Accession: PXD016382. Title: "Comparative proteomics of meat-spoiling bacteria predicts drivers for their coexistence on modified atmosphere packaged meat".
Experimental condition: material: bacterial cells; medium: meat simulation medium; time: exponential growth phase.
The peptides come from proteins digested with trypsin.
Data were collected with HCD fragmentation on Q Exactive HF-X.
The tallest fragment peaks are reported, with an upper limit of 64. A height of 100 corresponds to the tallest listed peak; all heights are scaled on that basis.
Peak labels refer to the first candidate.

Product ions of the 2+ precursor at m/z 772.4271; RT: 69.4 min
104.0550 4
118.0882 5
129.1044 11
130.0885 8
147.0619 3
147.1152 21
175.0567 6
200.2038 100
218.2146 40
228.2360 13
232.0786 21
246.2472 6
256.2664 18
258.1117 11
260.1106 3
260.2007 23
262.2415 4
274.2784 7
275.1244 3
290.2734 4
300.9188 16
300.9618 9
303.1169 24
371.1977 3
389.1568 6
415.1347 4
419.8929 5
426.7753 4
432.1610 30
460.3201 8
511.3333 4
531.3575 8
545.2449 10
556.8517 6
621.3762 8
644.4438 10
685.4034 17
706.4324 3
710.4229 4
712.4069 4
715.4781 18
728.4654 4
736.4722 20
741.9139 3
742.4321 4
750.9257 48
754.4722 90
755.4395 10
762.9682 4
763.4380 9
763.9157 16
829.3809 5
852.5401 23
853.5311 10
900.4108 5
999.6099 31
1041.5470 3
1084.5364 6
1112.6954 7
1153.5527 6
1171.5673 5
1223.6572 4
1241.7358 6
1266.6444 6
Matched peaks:
147.1152  y1
260.2007  y2
460.3201  y4
531.3575  y5
644.4438  y6
715.4781  y7
852.5401  y8
426.7753  y8(2+)
999.6099  y9
1112.6954  y10
556.8517  y10(2+)
1241.7358  y11
621.3762  y11(2+)
685.4034  y13(2+)
175.0567  b1
232.0786  b2
303.1169  b3
432.1610  b4
545.2449  b5
829.3809  b7
900.4108  b8
1084.5364  b10
1171.5673  b11
129.1044  y1-H2O
130.0885  y1-NH3
1153.5527  b11-H2O
1266.6444  b12-H2O
147.0619  a1
275.1244  a3
763.9157  p-NH3(2+)
258.1117  internal GAE
371.1977  internal GAEI
104.0550  immonium M
Candidate: (carb)-MGAEIFHALASILK
Confidence: fairly high, 90%
PTMs: carbamylation on the N-terminus
Elemental formula: C70H114N18O19S
Calculated monoisotopic mass: 1542.8228 Da
Mass error: +10.9 ppm
Intensity explained: 44%
Cleavages seen: 13 of 13
Residues whose order the peaks leave open: none